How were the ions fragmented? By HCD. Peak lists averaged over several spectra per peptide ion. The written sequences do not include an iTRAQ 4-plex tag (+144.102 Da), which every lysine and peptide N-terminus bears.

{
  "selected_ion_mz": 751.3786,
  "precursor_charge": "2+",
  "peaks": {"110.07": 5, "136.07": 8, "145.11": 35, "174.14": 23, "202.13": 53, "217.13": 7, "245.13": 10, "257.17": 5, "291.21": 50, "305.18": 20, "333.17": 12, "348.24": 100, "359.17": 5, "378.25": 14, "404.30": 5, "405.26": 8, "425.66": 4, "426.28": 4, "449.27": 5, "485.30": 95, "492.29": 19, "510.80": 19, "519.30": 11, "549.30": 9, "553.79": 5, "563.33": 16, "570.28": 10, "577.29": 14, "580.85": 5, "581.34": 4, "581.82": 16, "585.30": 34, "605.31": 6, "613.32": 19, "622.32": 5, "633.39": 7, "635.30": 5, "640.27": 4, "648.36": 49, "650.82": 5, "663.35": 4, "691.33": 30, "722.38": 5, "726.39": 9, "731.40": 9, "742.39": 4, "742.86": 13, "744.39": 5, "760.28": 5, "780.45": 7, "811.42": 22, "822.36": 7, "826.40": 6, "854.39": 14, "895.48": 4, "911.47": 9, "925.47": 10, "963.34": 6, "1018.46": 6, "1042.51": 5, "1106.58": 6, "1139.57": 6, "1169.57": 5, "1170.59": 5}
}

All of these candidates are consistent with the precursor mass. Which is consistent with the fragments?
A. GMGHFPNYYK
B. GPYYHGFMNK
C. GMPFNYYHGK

C
How many b and y ions match? 7 for A, 4 for B and 14 for C.

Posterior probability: 99%
Annotated peaks: 291.21 [y1], 348.24 [y2], 485.30 [y3], 648.36 [y4], 811.42 [y5], 925.47 [y6], 1169.57 [y8], 585.30 [y8(2+)], 650.82 [y9(2+)], 202.13 [b1], 333.17 [b2], 577.29 [b4], 691.33 [b5], 854.39 [b6], 174.14 [a1], 305.18 [a2], 549.30 [a4], 663.35 [a5], 826.40 [a6], 742.86 [prec-NH3(2+)], 217.13 [int. PF-CO], 245.13 [int. PF], 359.17 [int. PFN], 822.36 [int. PFNYYH], 110.07 [imm(H)], 136.07 [imm(Y)], 145.11 [cleaved tag], 1170.59 [y8 13C]